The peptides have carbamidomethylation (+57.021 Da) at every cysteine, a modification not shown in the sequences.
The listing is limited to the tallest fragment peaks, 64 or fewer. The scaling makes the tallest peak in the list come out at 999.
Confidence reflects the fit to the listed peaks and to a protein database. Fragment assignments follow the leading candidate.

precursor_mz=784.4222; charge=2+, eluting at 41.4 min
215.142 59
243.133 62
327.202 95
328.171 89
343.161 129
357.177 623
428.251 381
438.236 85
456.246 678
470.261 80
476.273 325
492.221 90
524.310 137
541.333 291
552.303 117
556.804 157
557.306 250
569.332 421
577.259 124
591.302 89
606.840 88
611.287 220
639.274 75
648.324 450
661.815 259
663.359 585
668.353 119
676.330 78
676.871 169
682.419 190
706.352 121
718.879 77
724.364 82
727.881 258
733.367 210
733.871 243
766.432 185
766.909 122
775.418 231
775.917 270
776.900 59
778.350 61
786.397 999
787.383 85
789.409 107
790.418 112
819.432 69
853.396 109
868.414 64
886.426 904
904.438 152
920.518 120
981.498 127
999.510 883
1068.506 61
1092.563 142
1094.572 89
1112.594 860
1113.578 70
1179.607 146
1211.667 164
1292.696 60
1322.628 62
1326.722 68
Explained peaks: 215.142 is a2 | 243.133 is b2 | 327.202 is internal NVL | 343.161 is internal ENV | 357.177 is b3 | 428.251 is a4 | 438.236 is b4-H2O | 456.246 is b4 | 476.273 is y4 | 541.333 is a5 | 552.303 is b5-NH3 | 556.804 is y10++ | 569.332 is b5 | 591.302 is y5 | 648.324 is y6 | 663.359 is y12++ | 682.419 is b6 | 718.879 is y13-H2O++ | 727.881 is y13++ | 766.432 is b7-NH3 | 775.418 is prec-H2O++ | 775.917 is prec-NH3++ | 868.414 is y8-H2O | 886.426 is y8 | 920.518 is b8 | 981.498 is y9-H2O | 999.510 is y9 | 1092.563 is b10 | 1094.572 is y10-H2O | 1112.594 is y10 | 1179.607 is b11 | 1211.667 is y11 | 1292.696 is b12
Ranking:
1. LENVLLTHGDSIEK, probability 99%
Formula: C68H114N18O24 | Share of listed intensity explained: 67% | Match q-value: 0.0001

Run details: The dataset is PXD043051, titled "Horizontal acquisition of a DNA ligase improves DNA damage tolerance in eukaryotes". The origin of the sample is Adineta vaga. For digestion, trypsin was used. Instrument = timsTOF Pro.